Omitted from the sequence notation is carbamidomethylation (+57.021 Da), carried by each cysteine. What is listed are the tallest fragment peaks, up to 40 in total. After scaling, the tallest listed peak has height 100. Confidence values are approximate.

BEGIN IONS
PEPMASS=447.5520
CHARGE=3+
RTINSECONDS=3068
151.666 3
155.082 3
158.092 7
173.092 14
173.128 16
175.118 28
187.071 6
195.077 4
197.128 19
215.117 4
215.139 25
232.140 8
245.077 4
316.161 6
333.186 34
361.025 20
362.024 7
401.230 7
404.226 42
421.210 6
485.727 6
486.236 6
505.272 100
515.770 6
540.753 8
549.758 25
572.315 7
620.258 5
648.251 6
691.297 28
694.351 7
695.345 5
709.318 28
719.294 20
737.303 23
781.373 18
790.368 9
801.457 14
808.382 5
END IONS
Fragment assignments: {"y1 +R": 175.118, "y2 +G": 232.140, "y3 +T": 333.186, "y4 +A": 404.226, "y5 +T": 505.272, "y10(2+)": 485.727, "y11(2+) +Q": 549.758, "b7": 737.303, "y1-NH3": 158.092, "y3-NH3": 316.161, "y11-H2O(2+)": 540.753, "b6-H2O": 648.251, "b7-H2O": 719.294, "a2": 215.139, "int TA-H2O": 155.082, "int TA": 173.092}
ID: EIQEGSAVTATGR with a sodium ion in place of a proton (+21.982 Da); the site is not settled
Confidence in the match: high

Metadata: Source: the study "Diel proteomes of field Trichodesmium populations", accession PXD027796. Experimental condition: organism: Trichodesmium; material: colonies of mixed morphology; setting: open ocean surface, subtropical Atlantic; extract: SDS protein extract, tryptic digest. The digest was prepared with trypsin. Instrument used: Q Exactive HF.